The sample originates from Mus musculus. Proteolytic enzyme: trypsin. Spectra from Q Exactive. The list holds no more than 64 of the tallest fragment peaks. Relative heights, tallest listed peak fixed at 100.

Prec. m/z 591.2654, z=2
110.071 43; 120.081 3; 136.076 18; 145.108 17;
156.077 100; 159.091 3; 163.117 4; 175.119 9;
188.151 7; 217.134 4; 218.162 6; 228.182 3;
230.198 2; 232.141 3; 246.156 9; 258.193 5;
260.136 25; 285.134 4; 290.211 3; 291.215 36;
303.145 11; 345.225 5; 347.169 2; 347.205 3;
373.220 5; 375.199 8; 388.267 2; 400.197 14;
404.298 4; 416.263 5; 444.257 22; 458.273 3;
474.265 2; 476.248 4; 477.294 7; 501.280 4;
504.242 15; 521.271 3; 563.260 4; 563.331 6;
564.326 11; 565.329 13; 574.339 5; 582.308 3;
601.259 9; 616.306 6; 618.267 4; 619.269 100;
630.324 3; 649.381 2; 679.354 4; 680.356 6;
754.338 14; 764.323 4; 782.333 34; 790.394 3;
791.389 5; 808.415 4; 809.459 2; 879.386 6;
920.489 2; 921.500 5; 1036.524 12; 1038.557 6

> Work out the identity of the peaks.
* 156.077 = y_1 +H
* 303.145 = y_2 +F
* 400.197 = y_3 +P
* 563.260 = y_4 +Y
* 246.156 = b_1 +(itraq4)-T
* 375.199 = b_2 +E
* 504.242 = b_3 +E
* 619.269 = b_4 +D
* 782.333 = b_5 +Y
* 879.386 = b_6 +P
* 285.134 = y_2-H2O
* 601.259 = b_4-H2O
* 764.323 = b_5-H2O
* 218.162 = a_1
* 347.205 = a_2
* 476.248 = a_3
* 754.338 = a_5
* 110.071 = imm(H)
* 120.081 = imm(F)
* 136.076 = imm(Y)
* 145.108 = intact tag

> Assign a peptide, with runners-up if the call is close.
1. (itraq4)-TEEDYPFH, 0.99